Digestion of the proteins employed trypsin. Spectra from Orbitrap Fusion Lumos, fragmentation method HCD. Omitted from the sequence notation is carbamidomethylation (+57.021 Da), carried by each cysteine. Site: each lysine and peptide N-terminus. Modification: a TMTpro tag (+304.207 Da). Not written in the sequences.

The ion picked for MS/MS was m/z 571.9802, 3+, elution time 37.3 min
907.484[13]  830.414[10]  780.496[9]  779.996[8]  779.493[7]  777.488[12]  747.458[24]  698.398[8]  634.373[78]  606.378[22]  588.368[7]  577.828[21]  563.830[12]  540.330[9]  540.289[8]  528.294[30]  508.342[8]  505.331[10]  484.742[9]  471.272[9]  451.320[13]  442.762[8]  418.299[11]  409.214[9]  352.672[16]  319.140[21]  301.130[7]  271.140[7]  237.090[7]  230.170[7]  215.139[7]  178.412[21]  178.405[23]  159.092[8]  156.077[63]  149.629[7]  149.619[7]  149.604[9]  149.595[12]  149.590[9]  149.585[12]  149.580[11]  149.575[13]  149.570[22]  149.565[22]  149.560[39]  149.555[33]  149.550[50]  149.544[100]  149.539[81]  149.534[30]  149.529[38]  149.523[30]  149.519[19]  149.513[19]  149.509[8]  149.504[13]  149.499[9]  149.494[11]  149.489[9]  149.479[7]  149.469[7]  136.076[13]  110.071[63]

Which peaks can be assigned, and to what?
156.077 -> y1 | 319.140 -> y2 | 830.414 -> y7 | 418.299 -> b1 | 634.373 -> b3 | 747.458 -> b4 | 442.762 -> b5^2 | 471.272 -> b6^2 | 528.294 -> b7^2 | 577.828 -> b8^2 | 698.398 -> b10^2 | 301.130 -> y2-H2O | 606.378 -> a3 | 271.140 -> int GNV | 110.071 -> imm H | 136.076 -> imm Y

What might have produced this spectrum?
LTDIHGNVLQYH
How sure: very strong